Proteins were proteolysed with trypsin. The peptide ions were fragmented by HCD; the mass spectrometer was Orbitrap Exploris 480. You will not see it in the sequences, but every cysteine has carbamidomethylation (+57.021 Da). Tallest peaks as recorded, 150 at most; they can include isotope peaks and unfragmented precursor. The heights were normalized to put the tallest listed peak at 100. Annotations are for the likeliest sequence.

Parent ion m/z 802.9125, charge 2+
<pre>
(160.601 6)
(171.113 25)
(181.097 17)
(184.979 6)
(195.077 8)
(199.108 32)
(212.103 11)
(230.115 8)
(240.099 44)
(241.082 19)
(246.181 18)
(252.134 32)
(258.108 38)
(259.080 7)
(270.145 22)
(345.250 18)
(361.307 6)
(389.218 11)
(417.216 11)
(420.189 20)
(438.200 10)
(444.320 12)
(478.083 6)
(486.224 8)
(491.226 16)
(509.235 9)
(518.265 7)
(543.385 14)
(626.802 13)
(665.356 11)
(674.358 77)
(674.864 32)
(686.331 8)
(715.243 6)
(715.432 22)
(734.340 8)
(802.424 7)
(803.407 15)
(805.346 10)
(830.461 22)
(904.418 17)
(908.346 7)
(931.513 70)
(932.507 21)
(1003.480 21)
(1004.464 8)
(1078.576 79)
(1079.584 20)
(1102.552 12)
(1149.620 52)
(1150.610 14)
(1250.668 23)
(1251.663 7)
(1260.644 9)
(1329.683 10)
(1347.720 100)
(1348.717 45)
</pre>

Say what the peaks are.
y2 +VK 246.181
y3 +V 345.250
y4 +V 444.320
y5 +V 543.385
y7 +GD 715.432
y8 +D 830.461
y9 +T 931.513
y10 +F 1078.576
y11 +A 1149.620
y12 +T 1250.668
y13 +P 1347.720
y13^2 674.358
b2 +EQ 258.108
y13-18 1329.683
y13-18^2 665.356
b2-18 240.099
b2-17 241.082
b4-18 438.200
b5-18 509.235
a2 230.115
internal PT-28 171.113
internal PT-18 181.097
internal PT 199.108
internal PTA-18 252.134
internal PTA 270.145
internal PTAF 417.216
y13^2 M+1 674.864
y10 M+1 1079.584
y12 M+1 1251.663
y13 M+1 1348.717

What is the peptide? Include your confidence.
EQPTAFTDGDVVVVK
Match probability: 99%

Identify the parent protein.
GST C-terminal domain-containing protein (RvY_03890-1, A0A1D1UT42, Ramazzottius varieornatus), residues 326 to 340.

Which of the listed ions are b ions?
b2.

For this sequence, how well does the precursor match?
theoretical_mz=802.9120; error=+0.7 ppm.

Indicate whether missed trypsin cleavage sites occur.
None.